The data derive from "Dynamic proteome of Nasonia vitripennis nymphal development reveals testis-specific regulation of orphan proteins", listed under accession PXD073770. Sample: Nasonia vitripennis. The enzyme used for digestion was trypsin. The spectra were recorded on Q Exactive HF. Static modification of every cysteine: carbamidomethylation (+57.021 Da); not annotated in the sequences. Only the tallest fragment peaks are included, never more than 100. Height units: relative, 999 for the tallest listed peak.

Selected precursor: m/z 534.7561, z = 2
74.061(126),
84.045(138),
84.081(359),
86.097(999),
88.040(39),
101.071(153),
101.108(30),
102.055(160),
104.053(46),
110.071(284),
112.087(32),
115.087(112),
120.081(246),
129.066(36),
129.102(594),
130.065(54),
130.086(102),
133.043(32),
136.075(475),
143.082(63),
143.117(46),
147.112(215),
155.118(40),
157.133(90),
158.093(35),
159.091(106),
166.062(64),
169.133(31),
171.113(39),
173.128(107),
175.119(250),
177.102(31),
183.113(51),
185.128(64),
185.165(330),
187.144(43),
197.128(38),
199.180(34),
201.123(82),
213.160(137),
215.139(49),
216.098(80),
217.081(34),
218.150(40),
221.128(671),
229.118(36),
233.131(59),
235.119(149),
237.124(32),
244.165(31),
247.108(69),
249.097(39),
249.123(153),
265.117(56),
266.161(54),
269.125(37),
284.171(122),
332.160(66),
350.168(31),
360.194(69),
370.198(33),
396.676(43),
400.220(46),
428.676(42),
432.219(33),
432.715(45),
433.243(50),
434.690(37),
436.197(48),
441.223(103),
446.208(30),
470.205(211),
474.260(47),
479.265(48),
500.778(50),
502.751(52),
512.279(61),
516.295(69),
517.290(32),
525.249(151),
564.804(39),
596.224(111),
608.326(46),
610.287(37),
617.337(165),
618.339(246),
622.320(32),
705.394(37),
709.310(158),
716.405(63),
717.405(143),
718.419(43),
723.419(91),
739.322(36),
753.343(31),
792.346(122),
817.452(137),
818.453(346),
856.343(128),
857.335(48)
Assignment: LVM(+15.99)LCTCR
Conf.: very strong
PTMs: oxidation on M3
Chemical formula: C42H77N13O13S3
Calculated monoisotopic mass: 1067.4926 Da
Precursor error: +4.7 ppm
Explained intensity: 25%
Precursor neutral mass: 1067.498 Da
Peak assignments:
imm L/I 86.097
a2 185.165
y1 175.119
y5 709.310
b2 213.160
y6 856.343
imm T 74.061
y6-CH4SO 792.346
y4 596.224
b3 360.194
precursor-CH4SO++ 502.751
y3 436.197
imm M 104.053
y6-CH4SO++ 396.676
y6++ 428.676
y1-NH3 158.093
imm R-NH3 112.087
imm C(cam) 133.043